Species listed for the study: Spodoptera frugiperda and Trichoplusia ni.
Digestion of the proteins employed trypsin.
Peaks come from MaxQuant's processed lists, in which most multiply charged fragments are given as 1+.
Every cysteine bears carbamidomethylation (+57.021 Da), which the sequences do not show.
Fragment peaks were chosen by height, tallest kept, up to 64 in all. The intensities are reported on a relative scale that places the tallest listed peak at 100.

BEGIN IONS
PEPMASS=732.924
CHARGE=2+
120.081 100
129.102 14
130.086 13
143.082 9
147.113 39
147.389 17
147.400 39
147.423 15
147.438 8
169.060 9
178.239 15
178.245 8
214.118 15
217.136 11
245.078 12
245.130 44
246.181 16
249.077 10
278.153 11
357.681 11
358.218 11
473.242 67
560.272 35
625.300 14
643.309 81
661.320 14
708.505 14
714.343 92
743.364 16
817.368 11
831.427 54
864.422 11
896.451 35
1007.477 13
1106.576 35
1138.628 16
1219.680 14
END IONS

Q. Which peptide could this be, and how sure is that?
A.
#1 AAALGPHMFPLLVK (99%)

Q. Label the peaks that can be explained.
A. imm(F) = 120.08; y1 = 147.11; b9 = 896.45; b11 = 1106.58; y2 = 246.18; y10 = 1138.63; b3 = 214.12; y1-H2O = 129.10; b12 = 1219.68; y1-NH3 = 130.09; b2 = 143.08

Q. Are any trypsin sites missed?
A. No, none.

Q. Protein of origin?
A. Ran GTPase-activating protein 1 isoform X1 (LOC113491648, A0A7E5V8A8, Trichoplusia ni), residues 473 to 486.

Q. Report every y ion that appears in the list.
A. y1, y2 and y10.